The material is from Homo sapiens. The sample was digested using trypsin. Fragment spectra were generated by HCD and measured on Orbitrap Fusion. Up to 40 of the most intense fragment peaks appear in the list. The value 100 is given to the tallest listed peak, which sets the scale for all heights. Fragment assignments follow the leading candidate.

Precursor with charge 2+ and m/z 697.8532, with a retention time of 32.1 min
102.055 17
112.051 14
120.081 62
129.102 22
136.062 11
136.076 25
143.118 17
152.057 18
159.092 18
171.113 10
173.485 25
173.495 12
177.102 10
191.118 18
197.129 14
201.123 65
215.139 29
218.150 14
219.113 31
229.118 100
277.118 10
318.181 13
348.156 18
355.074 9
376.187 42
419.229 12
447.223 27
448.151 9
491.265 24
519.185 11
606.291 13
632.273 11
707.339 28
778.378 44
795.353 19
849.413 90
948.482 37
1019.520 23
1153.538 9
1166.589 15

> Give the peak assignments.
- y2, 218.15
- y4, 491.27
- y5, 606.29
- y6, 707.34
- y7, 778.38
- y8, 849.41
- y9, 948.48
- y10, 1019.52
- y11, 1166.59
- b2, 229.12
- b3, 376.19
- b4, 447.22
- y1-H2O, 129.10
- a2, 201.12
- a4, 419.23
- AV-CO internal, 143.12
- AV internal, 171.11
- FA-CO internal, 191.12
- FA internal, 219.11
- EF internal, 277.12
- FAV internal, 318.18
- EFA internal, 348.16
- ATDC[Carbamidomethyl] internal, 448.15
- Imm-E, 102.06
- Imm-F, 120.08

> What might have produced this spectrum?
#1 VEFAVAATDC[Carbamidomethyl]IAK (confidence 0.99)

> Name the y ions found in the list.
y2, y4, y5, y6, y7, y8, y9, y10 and y11.

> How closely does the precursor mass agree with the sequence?
A theoretical m/z of 697.8529 puts the error at +0.5 ppm.